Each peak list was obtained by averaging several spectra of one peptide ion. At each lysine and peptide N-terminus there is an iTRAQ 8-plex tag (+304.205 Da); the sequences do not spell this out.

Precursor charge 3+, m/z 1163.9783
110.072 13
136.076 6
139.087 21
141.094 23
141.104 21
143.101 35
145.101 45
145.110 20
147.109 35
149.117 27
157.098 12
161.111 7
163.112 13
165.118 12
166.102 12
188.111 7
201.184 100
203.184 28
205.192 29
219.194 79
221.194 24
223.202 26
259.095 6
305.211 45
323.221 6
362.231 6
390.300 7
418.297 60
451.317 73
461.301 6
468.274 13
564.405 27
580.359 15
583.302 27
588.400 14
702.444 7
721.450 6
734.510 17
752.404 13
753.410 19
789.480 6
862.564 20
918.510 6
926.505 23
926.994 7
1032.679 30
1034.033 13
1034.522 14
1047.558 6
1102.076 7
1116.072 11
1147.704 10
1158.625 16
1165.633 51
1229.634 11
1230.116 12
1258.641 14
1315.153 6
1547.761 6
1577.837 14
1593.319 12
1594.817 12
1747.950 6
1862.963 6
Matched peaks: immonium Y at 136.076, cleaved tag at 305.211, a1 at 390.300, b1 at 418.297, y1 at 451.317, y2 at 564.405, b3 at 588.400, b4 at 702.444, y4 at 734.510, b5 at 789.480, y5 at 862.564, b6 at 918.510, b11(2+) at 926.505, b11(2+) isotope at 926.994, y7 at 1032.679, b13(2+) at 1034.033, b13(2+) isotope at 1034.522, b7 at 1047.558, y8 at 1147.704, b16(2+) at 1229.634, b16(2+) isotope at 1230.116
Ranking:
1) LGLNSEEQKEDTNYLDGIQGLLK | very strong, 99%
Formula: C132[13C]21H253N38[15N]3O50; Theoretical neutral mass: 3488.9131 Da; Share of listed intensity explained: 32%; Protein: Uncharacterized protein YjjA (yjjA, P18390); Residues: 104-126; Organism: Escherichia coli; Stretches of unproven order: G2-L3, Q8-D11, T12-N13, Y14-L15, G17-I18, G20-L21

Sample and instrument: The sample was sourced from Escherichia coli. Tandem mass spectra were obtained by HCD.